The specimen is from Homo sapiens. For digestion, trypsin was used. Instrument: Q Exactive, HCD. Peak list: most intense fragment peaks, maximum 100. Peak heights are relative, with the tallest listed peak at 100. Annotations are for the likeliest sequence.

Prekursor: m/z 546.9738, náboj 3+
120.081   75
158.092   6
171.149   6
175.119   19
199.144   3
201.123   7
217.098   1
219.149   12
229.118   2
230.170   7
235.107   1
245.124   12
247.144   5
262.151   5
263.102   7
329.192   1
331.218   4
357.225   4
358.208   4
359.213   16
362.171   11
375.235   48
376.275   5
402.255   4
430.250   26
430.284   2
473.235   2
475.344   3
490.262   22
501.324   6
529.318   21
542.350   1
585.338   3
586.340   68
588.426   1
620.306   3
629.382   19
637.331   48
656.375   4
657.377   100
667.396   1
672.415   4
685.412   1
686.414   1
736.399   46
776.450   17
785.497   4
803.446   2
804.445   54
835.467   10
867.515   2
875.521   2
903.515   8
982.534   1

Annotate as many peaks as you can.
y1 +R = 175.119, y2 +S = 262.151, y3 +I = 375.235, y4 +D = 490.262, y5 +F = 637.331, y6 +V = 736.399, y7 +V = 835.467, y8 +F = 982.534, b1 +(tmt)-E = 359.213, b2 +A = 430.250, b3 +V = 529.318, b4 +G = 586.340, b5 +A = 657.377, b6 +F = 804.445, b7 +V = 903.515, y1-NH3 = 158.092, y2-NH3 = 245.124, y3-H2O = 357.225, y3-NH3 = 358.208, y4-NH3 = 473.235, y5-NH3 = 620.306, a1 = 331.218, a2 = 402.255, a3 = 501.324, a5 = 629.382, a6 = 776.450, a7 = 875.521, internal-VV-CO = 171.149, internal-VV = 199.144, internal-IS = 201.123, internal-FV-CO = 219.149, internal-DI = 229.118, internal-FD-CO = 235.107, internal-FV = 247.144, internal-FD = 263.102, internal-VFD = 362.171, Imm-F = 120.081, tag ion = 230.170

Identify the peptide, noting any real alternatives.
(tmt)-EAVGAFVVFDISR
Match probability: 0.99